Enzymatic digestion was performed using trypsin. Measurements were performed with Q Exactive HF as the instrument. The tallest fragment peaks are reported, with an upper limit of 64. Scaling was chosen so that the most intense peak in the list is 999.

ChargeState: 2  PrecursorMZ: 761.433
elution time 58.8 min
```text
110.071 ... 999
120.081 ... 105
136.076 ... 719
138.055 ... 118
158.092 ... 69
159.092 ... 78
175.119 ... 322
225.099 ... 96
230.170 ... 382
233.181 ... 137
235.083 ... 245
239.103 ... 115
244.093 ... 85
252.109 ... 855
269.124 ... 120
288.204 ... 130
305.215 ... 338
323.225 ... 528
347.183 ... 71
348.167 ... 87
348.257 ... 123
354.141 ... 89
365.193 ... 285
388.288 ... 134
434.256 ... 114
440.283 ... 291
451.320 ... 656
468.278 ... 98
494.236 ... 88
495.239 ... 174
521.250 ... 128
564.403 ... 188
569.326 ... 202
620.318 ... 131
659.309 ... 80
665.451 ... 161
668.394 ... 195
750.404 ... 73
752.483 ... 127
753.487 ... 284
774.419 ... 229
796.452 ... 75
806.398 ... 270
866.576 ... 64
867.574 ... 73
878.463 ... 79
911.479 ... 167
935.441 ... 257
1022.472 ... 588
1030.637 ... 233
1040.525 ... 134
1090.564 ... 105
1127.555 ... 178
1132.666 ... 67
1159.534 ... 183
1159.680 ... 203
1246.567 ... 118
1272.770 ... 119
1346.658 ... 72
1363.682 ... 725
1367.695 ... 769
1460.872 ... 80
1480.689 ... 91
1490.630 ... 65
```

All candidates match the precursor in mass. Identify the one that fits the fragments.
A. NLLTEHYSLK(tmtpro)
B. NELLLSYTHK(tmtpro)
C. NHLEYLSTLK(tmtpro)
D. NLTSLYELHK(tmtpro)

NHLEYLSTLK(tmtpro), candidate C. Matched b and y fragment ions: 2 for A, 2 for B, 7 for C and 1 for D.

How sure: almost certain, 99%
Fragment ions:
110.071,Imm-H
136.076,Imm-Y
235.083,b2-NH3
252.109,b2
305.215,cleaved tag
347.183,b3-H2O
348.167,b3-NH3
365.193,b3
451.320,y1
494.236,b4
564.403,y2
665.451,y3
752.483,y4